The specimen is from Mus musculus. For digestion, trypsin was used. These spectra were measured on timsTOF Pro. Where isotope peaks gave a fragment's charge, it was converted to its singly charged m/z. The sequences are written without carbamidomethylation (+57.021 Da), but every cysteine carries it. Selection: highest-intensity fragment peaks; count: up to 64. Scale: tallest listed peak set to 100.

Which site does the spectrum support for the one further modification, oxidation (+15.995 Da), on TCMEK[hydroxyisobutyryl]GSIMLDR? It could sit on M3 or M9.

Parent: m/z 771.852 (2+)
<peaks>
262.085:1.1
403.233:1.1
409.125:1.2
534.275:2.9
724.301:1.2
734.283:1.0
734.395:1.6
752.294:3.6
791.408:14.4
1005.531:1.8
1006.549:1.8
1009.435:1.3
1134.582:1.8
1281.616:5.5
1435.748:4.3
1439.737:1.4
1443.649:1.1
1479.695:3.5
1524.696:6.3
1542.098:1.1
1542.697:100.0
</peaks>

M3, not M9, is consistent with y(4) at 534.275, b(5) at 752.294 and y(7) at 791.408. Localized to M3: TCM[Oxidation]EK[hydroxyisobutyryl]GSIMLDR.

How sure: 90%
Fragment ions: 403.23 = y(3) | 534.28 = y(4) | 734.40 = y(6) | 791.41 = y(7) | 1005.53 = y(8) | 1134.58 = y(9) | 1281.62 = y(10) | 262.09 = b(2) | 409.13 = b(3) | 752.29 = b(5) | 1009.44 = b(8) | 734.28 = b(5)-18 | 724.30 = a(5) | 1542.70 = prec